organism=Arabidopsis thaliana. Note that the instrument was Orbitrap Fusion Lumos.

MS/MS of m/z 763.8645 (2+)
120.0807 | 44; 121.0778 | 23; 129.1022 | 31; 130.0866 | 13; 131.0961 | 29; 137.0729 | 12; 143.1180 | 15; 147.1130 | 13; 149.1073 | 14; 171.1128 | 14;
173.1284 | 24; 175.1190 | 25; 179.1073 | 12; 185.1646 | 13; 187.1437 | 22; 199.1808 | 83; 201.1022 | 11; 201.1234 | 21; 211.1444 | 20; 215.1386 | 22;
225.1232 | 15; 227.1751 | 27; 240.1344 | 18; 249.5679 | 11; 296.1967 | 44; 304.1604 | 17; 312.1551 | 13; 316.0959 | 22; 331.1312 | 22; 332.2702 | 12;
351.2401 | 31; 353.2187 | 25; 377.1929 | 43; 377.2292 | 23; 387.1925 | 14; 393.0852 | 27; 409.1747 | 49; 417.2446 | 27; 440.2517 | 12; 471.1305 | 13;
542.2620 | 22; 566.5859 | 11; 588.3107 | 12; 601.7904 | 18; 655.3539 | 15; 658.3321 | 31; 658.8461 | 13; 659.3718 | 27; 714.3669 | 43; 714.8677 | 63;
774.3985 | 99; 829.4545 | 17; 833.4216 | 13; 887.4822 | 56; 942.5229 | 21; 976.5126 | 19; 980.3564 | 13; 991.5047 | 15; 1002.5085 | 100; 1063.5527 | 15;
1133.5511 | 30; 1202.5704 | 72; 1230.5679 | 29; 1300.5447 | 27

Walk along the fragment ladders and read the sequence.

From precursor m/z 763.8645 and charge 2+, the neutral mass comes to 1525.714 Da.

y ladder, starting at 19.018 for water plus a proton, read from the C-terminus:
y1 175.1190: +156.1012 = R
y2 304.1604: +129.0414 = E
y3 417.2446: +113.0842 = L/I
y5 659.3718: +242.1272 = tentatively E + L/I, or K + N, order unknown
y6 774.3985: +115.0267 = D
y7 887.4822: +113.0837 = L/I
y8 1002.5085: +115.0263 = D
y9 1133.5511: +131.0426 = M
y10 1300.5447: +166.9936 = S(+79.97)
Beyond the last y ion, up to the whole peptide (MH+): 226.18 = tentatively L/I + L/I

Sequence with mass gaps: <gap 226.18>S[Phospho]MDLD<gap 242.1272>LER. Each L may be isoleucine.

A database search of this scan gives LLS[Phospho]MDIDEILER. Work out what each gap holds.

The gap of 226.18 is LL, calculated 226.168.
The gap of 242.1272 is EI, calculated 242.127.
Whole peptide: calculated 1525.710 Da, measured 1525.714.

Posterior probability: 99%
Marked peaks:
mz,ion
175.1190,y1
199.1808,a2
227.1751,b2
296.1967,b3-H3PO4
304.1604,y2
417.2446,y3
542.2620,b5-H3PO4
601.7904,y10-H3PO4^2
655.3539,b6-H3PO4
658.3321,y11-H3PO4^2
659.3718,y5
714.8677,p-H3PO4^2
774.3985,y6
887.4822,y7
1002.5085,y8
1133.5511,y9
1202.5704,y10-H3PO4
1300.5447,y10